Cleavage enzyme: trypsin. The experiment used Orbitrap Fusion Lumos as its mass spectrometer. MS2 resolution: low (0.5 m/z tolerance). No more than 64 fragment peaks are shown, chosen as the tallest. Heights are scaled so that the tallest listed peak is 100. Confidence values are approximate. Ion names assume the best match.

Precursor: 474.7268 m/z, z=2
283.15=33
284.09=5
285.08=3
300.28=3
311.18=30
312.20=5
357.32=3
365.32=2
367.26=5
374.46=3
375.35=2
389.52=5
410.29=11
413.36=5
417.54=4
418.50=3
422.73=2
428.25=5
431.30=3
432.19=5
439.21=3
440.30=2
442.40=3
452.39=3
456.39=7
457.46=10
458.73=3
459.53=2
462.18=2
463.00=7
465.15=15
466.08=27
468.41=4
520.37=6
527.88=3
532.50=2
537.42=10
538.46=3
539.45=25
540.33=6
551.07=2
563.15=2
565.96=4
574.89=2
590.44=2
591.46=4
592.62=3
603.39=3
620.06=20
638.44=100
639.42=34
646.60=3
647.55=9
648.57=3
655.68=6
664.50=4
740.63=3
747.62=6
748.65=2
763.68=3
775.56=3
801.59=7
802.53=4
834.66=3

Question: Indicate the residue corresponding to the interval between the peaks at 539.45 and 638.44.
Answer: They sit 98.99 apart, and that matches valine (V) (residue mass 99.07).

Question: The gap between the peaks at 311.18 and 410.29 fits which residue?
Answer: The peaks are 99.11 apart, matching valine (V) with residue mass 99.07.

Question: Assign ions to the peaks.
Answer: a2 (283.15), b2 (311.18), y3 (367.26), b3 (410.29), p-H2O^2 (466.08), y5 (539.45), y5 13C (540.33), y6 (638.44)

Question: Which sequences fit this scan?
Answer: FYVGDGYK, probability 99%

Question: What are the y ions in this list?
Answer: y3, y5 and y6.

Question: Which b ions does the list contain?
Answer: b2 and b3.

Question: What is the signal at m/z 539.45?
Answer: The signal at m/z 539.45 corresponds to y5, namely the last 5 residues (GDGYK), charge 1+.